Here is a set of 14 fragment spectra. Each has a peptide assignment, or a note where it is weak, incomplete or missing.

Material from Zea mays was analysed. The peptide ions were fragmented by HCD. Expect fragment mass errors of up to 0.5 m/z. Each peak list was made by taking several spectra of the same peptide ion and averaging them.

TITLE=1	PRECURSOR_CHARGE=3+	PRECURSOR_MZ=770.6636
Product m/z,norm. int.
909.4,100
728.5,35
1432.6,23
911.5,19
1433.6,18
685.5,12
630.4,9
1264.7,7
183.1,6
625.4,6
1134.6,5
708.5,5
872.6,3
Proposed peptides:
- KADDTVTFPSDSHPC(cam)ETC(cam)SR, 0.60
Peak assignments: y7 = 909.4; y12 = 1432.6; b6 = 630.4; b12 = 1264.7; b2-NH3 = 183.1; y12+i = 1433.6

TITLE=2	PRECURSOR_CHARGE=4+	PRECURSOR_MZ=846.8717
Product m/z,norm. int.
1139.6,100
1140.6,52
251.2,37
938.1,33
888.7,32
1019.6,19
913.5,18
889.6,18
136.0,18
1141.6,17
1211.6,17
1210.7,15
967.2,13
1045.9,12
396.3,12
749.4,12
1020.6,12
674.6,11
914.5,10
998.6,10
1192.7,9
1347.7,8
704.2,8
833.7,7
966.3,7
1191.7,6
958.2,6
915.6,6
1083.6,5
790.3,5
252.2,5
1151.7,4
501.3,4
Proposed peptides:
- HIYSESDGEMHWSTDVYHAPEYQYGNLR, 0.90
Elemental formula: C150H206N40O49S | Explained intensity: 74%
Peak assignments: y7 = 913.5; y9 = 1139.6; y10 = 1210.7; y11 = 1347.7; y11^2 = 674.6; y26^3 = 1045.9; y27^3 = 1083.6; b2 = 251.2; b4 = 501.3; b15^2 = 888.7; b16^2 = 938.1; b17^2 = 1019.6; b19^3 = 749.4; y10-H2O = 1192.7; b3-H2O = 396.3; imm(Y) = 136.0; y7+i = 914.5; y9+i = 1140.6

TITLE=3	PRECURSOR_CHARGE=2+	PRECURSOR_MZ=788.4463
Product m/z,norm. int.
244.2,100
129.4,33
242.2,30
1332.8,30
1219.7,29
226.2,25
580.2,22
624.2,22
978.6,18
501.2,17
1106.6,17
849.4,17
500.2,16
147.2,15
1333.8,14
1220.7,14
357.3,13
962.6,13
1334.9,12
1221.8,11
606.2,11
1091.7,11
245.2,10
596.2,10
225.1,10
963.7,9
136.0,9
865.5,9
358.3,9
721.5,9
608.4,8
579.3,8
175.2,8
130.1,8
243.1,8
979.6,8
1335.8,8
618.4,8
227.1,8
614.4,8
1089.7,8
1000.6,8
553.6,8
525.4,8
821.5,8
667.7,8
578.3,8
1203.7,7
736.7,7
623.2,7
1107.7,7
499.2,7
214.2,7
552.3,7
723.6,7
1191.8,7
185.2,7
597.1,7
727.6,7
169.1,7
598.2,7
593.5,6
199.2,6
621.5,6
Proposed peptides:
- IQIDQNHISGLIPK, 0.99
Elemental formula: C70H118N20O21 | Explained intensity: 55%
Peak assignments: y1 = 147.2; y2 = 244.2; y3 = 357.3; y6 = 614.4; y7 = 727.6; y9 = 978.6; y11 = 1221.8; b2 = 242.2; b7 = 849.4; b8 = 962.6; b9^2 = 525.4; b11 = 1219.7; b12 = 1332.8; y1-NH3 = 130.1; y2-H2O = 226.2; y11-H2O = 1203.7; b2-NH3 = 225.1; b5-H2O = 580.2; a2 = 214.2; a7 = 821.5; y10 or b10 = 1106.6; b8+i = 963.7; y9+i = 979.6; b11+i = 1220.7; b12+i = 1333.8

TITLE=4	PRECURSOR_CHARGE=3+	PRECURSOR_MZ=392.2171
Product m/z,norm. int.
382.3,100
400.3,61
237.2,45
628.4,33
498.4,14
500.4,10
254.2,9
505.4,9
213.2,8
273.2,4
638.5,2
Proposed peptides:
- HVYFLDRPK, 0.90
Elemental formula: C56H83N15O13 | Explained intensity: 86%
Peak assignments: y5 = 628.4; b2 = 237.2; y4-NH3 = 498.4; y3-H2O or b3-H2O = 382.3; y3 or b3 = 400.3

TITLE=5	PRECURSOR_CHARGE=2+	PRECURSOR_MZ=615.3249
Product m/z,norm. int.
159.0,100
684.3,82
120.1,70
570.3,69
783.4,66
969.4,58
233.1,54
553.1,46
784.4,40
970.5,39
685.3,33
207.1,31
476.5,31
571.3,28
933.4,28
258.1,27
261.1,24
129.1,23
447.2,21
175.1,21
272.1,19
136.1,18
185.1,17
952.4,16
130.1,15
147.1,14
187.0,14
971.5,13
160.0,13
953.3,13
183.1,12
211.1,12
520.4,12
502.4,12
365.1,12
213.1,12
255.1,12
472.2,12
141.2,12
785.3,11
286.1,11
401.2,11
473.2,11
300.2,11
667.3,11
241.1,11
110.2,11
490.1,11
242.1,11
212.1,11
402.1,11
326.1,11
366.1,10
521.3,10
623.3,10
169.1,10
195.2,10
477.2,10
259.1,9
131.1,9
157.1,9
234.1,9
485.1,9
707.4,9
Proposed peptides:
- FLWVNPNSPR, 0.99
Elemental formula: C58H84N16O14 | Explained intensity: 51%
Peak assignments: y1 = 175.1; y2 = 272.1; y4 = 473.2; y5 = 570.3; y6 = 684.3; y7 = 783.4; y8 = 969.4; b2 = 261.1; b3 = 447.2; y1-H2O = 157.1; y2-NH3 = 255.1; y6-NH3 = 667.3; y8-NH3 = 952.4; a2 = 233.1; imm(W) = 159.0; y5+i = 571.3; y6+i = 685.3; y7+i = 784.4; y8+i = 970.5

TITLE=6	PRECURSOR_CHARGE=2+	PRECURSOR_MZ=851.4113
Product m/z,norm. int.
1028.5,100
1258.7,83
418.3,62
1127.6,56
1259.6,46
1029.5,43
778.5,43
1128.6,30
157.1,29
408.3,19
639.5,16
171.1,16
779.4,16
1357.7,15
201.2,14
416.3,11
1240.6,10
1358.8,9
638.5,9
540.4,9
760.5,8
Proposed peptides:
- GVSTVMVSYSSWN(deam)GVK, 0.90
Elemental formula: C75H116N18O25S | Explained intensity: 87%
Peak assignments: y4 = 418.3; y7 = 778.5; y9 = 1028.5; y10 = 1127.6; y11 = 1258.7; y12 = 1357.7; b2 = 157.1; y7-H2O = 760.5; y11-H2O = 1240.6; a5 = 416.3; y7+i = 779.4; y9+i = 1029.5; y10+i = 1128.6; y11+i = 1259.6; y12+i = 1358.8

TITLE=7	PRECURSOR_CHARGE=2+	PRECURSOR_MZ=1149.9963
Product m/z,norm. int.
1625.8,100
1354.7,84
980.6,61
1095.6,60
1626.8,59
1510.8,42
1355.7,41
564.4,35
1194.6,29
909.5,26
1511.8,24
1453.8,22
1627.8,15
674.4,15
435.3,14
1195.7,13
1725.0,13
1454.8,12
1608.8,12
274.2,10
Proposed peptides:
- GEIC(cam)DVN(deam)GVC(cam)VDATEDELFR, 0.99
Elemental formula: C94H147N25O38S2 | Explained intensity: 96%
Peak assignments: y3 = 435.3; y4 = 564.4; y7 = 909.5; y8 = 980.6; y9 = 1095.6; y10 = 1194.6; y11 = 1354.7; y12 = 1453.8; y13 = 1510.8; y14 = 1625.8; y15 = 1725.0; b6 = 674.4; y14-NH3 = 1608.8; y10+i = 1195.7; y11+i = 1355.7; y12+i = 1454.8; y13+i = 1511.8; y14+i = 1626.8

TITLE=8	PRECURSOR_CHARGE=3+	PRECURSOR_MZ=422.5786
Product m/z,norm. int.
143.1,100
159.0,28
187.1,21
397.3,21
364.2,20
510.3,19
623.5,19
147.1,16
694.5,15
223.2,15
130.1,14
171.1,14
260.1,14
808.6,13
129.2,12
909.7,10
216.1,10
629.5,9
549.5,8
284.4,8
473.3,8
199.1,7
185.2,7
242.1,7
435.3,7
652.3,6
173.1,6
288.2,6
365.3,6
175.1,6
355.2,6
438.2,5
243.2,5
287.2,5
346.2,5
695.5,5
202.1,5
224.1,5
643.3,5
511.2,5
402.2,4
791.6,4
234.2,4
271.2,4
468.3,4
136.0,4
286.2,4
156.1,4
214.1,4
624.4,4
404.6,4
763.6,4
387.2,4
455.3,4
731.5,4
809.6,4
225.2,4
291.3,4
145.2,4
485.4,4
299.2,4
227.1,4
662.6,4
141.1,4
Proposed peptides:
- GLDATNALLHIK, 0.99
Elemental formula: C56H96N16O17 | Explained intensity: 51%
Peak assignments: y1 = 147.1; y2 = 260.1; y3 = 397.3; y4 = 510.3; y5 = 623.5; y6 = 694.5; y7 = 808.6; y8 = 909.7; y8^2 = 455.3; b2 = 171.1; b3 = 286.2; b7 = 643.3; b9^2 = 435.3; y1-H2O = 129.2; y1-NH3 = 130.1; a2 = 143.1; y4+i = 511.2; y5+i = 624.4; y6+i = 695.5; y7+i = 809.6

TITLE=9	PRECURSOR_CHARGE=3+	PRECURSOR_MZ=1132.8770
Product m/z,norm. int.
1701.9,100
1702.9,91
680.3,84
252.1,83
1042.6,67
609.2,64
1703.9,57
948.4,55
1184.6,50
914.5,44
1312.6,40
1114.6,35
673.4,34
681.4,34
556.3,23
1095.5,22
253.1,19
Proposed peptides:
- HNDELAALETWDN(deam)GKPYEQAAQIEVPMVAR, 0.80
Peak assignments: y8 = 914.5; y9 = 1042.6; y11 = 1184.6; y12 = 1312.6; y15 = 1701.9; b2 = 252.1; b5 = 609.2; b6 = 680.3; y5-NH3 = 556.3; y10-H2O = 1095.5; b6+i = 681.4; y15+i = 1702.9

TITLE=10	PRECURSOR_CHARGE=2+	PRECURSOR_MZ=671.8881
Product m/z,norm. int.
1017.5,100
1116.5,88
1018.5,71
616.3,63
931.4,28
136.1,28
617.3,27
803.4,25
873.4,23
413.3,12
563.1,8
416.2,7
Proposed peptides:
- IIVSGASVSSPVAR, 0.90
Elemental formula: C58H103N17O19 | Explained intensity: 80%
Peak assignments: y6 = 616.3; y9 = 873.4; y11 = 1017.5; y12 = 1116.5; b4 = 413.3; y6+i = 617.3; y11+i = 1018.5

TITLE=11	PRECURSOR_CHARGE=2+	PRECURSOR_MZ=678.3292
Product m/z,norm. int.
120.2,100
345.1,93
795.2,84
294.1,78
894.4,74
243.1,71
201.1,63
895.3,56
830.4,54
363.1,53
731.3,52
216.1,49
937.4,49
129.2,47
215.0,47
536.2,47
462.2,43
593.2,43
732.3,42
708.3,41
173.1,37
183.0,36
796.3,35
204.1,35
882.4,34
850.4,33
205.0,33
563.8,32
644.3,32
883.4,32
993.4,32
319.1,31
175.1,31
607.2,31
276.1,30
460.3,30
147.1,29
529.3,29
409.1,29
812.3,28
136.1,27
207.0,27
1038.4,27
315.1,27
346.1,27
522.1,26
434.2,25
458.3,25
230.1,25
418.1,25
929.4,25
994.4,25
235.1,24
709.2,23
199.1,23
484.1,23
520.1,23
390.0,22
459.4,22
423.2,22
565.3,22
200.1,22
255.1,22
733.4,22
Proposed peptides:
- FSQVVSN(deam)ALDM(ox)K, 0.99
Elemental formula: C58H94N14O21S | Explained intensity: 35%
Peak assignments: y1 = 147.1; y2 = 294.1; y3 = 409.1; y4 = 522.1; y5 = 593.2; y6 = 708.3; y7 = 795.2; y8 = 894.4; y9 = 993.4; b2 = 235.1; b3 = 363.1; b4 = 462.2; y2-H2O = 276.1; b3-H2O = 345.1; b9-H2O = 929.4; a2 = 207.0; a4 = 434.2; y6+i = 709.2; y7+i = 796.3; y9+i = 994.4

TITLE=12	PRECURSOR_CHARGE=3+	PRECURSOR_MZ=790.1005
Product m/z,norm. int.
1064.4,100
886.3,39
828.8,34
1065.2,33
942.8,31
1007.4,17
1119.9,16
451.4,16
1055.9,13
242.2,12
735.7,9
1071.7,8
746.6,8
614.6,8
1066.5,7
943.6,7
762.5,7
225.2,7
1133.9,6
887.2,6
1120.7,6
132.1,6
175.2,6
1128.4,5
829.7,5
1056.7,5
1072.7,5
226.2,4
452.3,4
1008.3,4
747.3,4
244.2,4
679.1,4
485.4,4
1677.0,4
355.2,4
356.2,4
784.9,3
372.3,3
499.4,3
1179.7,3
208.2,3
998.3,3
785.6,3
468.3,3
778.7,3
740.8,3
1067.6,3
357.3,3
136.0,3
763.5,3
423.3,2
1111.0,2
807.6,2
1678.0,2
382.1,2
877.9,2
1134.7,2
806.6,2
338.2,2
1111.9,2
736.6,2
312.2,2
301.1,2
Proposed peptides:
- IQNEIDSVLERPIVPVDLYR, 0.99
Elemental formula: C106H174N28O33 | Explained intensity: 67%
Peak assignments: y1 = 175.2; y3 = 451.4; y6 = 762.5; y9 = 1071.7; y10^2 = 614.6; y11^2 = 679.1; y12^2 = 735.7; y13^2 = 784.9; y14^2 = 828.8; y15^2 = 886.3; y16^2 = 942.8; y18^2 = 1064.4; y19^2 = 1128.4; b2 = 242.2; b4 = 485.4; y18-NH3^2 = 1055.9; y19-NH3^2 = 1119.9; b2-NH3 = 225.2; b4-NH3 = 468.3; y17^2 or b18-H2O^2 = 1007.4; imm(Y) = 136.0; y3+i = 452.3; y6+i = 763.5; y9+i = 1072.7

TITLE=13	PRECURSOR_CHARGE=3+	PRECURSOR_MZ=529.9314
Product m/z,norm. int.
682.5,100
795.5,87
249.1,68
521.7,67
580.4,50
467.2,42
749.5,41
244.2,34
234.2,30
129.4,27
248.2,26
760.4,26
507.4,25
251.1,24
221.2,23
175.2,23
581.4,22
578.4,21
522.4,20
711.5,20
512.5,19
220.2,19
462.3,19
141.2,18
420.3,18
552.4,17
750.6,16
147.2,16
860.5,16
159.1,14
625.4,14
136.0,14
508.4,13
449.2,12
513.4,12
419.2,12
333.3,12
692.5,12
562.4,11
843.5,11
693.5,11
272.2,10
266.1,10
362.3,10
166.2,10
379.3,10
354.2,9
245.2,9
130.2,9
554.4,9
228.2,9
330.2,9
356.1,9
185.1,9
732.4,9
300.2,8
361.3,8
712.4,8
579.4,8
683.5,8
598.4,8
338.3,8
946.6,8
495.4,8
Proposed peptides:
- IHSELMQGNASSVSK, 0.99
Elemental formula: C65H110N20O24S | Explained intensity: 32%
Peak assignments: y1 = 147.2; y2 = 234.2; y3 = 333.3; y4 = 420.3; y5 = 507.4; y6 = 578.4; y7 = 692.5; y8 = 749.5; b2 = 251.1; b3 = 338.3; b4 = 467.2; b5 = 580.4; b6 = 711.5; y8-NH3 = 732.4; y9-NH3 = 860.5; a5 or y11-H2O^2 = 552.4; y6+i = 579.4; b5+i = 581.4; y8+i = 750.6

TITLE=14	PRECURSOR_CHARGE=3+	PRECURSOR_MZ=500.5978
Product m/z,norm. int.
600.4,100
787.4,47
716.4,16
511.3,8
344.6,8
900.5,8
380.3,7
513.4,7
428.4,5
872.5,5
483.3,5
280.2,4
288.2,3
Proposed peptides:
- IYAHC(cam)AALPSLGAR, 0.90
Elemental formula: C66H106N20O18S | Explained intensity: 79%
Peak assignments: y6 = 600.4; y9^2 = 428.4; b6 = 716.4; b7 = 787.4; b8 = 900.5